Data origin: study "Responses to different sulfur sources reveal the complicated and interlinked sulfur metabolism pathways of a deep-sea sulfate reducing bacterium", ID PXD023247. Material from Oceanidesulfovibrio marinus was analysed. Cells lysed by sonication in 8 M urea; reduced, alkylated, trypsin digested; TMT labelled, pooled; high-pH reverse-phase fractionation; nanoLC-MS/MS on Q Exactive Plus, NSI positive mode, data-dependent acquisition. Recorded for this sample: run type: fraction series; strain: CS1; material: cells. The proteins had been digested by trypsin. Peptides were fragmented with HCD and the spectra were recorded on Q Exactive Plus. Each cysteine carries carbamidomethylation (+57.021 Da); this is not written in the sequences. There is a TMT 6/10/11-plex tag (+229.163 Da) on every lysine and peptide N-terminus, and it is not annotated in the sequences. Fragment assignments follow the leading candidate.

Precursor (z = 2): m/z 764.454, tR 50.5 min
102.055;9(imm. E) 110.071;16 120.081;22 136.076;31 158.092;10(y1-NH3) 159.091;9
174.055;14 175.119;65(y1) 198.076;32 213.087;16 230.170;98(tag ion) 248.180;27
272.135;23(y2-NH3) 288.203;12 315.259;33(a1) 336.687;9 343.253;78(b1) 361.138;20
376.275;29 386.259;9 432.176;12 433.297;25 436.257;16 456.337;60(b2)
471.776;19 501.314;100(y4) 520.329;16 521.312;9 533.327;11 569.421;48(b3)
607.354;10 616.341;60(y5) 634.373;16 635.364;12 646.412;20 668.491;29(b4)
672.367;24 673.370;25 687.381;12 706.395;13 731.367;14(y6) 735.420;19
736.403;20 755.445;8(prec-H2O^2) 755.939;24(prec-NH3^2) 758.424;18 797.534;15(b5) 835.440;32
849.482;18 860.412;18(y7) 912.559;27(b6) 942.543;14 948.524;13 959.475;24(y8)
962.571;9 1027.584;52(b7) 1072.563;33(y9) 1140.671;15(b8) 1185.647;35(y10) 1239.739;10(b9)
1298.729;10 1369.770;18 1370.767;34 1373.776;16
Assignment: LLLVEDDLVNR
Match confidence: 99%
Elemental formula: C65[13C]4H119N16[15N]O21 | Explained intensity: 56% | Cleavages seen: 10 of 10